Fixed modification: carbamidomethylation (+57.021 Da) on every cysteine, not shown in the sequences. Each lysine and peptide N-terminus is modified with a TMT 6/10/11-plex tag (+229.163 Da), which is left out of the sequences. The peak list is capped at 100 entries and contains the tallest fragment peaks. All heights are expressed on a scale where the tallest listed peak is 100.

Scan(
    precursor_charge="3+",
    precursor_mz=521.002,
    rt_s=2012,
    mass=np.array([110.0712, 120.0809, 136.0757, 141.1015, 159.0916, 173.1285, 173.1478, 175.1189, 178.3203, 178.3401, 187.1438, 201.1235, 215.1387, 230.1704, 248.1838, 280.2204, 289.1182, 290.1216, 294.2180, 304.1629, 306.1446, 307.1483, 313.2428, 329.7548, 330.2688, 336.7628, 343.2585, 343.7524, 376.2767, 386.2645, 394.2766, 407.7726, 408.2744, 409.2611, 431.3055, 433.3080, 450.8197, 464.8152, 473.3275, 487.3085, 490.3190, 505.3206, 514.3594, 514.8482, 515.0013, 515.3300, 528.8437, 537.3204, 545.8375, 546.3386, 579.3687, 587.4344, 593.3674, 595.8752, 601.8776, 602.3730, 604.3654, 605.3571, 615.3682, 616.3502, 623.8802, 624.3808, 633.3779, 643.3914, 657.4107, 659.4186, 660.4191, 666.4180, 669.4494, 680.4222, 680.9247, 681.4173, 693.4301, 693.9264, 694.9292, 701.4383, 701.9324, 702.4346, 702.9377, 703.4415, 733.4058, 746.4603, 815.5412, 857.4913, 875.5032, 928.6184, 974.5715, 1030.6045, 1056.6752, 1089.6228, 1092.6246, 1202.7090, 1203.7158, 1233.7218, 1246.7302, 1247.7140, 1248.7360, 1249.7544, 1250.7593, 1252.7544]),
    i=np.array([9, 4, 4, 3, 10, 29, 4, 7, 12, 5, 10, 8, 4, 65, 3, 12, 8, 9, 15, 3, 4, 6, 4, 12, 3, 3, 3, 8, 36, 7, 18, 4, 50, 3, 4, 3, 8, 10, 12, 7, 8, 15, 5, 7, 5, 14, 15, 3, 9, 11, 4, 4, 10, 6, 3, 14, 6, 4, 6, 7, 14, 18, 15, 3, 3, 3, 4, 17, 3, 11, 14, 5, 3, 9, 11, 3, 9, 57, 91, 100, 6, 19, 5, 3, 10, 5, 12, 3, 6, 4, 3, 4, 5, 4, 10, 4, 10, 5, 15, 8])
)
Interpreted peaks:
cleaved tag 230.1704
b_1++ 294.2180
b_2++ 343.7524
y_1 376.2767
b_3++ 408.2744
b_4++ 464.8152
y_2-H2O 487.3085
y_2 505.3206
prec-H2O+++ 515.0013
prec-NH3+++ 515.3300
b_5++ 528.8437
b_1 587.4344
b_6++ 593.3674
y_3-H2O 615.3682
y_3-NH3 616.3502
y_3 633.3779
y_4 746.4603
b_3 815.5412
y_5-H2O 857.4913
y_5 875.5032
b_4 928.6184
y_6 974.5715
b_5 1056.6752
Possible peptides:
* KVELQEK 99%
Molecular formula: C62[13C]12H128N13[15N]3O19
Calculated mass: 1559.9855 Da
Intensity explained: 31%
Backbone bonds with an ion: 6 of 6
Precursor neutral mass: 1559.984 Da
Order taken from the database: none

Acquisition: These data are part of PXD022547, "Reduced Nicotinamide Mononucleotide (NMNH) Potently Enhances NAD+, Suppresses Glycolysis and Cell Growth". Sample: Homo sapiens. The sample: material: cultured cells. enzyme=trypsin. Note that the data were acquired on Orbitrap Fusion Lumos with HCD fragmentation.